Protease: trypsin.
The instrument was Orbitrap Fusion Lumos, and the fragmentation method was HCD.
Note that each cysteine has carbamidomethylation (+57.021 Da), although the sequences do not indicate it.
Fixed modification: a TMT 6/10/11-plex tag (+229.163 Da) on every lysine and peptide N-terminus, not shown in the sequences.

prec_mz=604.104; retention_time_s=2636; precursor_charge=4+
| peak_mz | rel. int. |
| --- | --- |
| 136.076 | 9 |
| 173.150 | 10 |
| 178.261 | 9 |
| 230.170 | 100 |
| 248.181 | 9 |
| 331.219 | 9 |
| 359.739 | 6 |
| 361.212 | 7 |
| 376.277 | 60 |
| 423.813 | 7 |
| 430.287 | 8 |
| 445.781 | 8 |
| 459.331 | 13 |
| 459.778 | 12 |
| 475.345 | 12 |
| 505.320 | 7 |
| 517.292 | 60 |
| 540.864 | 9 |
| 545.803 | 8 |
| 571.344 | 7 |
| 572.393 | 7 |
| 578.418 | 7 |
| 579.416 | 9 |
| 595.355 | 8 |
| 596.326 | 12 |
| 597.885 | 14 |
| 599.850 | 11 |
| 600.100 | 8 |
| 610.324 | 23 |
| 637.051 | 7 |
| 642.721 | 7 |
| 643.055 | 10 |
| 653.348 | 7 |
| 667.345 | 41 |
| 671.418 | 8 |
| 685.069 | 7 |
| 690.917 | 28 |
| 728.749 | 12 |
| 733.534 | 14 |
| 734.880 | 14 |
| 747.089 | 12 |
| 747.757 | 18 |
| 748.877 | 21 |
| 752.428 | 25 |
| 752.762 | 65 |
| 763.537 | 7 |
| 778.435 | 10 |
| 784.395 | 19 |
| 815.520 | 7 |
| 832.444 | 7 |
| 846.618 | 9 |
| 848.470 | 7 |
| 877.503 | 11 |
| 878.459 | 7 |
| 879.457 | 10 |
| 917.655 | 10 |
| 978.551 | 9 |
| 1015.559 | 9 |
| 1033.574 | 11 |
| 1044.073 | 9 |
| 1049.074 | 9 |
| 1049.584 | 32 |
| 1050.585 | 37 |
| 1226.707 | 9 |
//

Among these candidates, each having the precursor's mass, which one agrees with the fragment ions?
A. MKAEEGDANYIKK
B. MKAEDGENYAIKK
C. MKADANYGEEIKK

The answer is MKAEDGENYAIKK, option B. How many b and y ions match? 12 for A, 21 for B and 9 for C.

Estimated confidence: very strong
What each peak is:
230.17 intact tag
517.29 b5^2
376.28 y1
667.35 b8^2
690.92 y8^2
610.32 b7^2
748.88 b9^2
784.40 b10^2
597.89 y6^2
733.53 y2
459.33 y4^2
459.78 b4^2
1033.57 b5
599.85 parent-NH3^4
917.66 y4
540.86 y5^2
846.62 y3
1015.56 b5-H2O
136.08 Y immonium
545.80 b6^2
600.10 parent-NH3^4+i
848.47 y11^2
423.81 y3^2
361.21 b1
685.07 y12^3
359.74 b2^2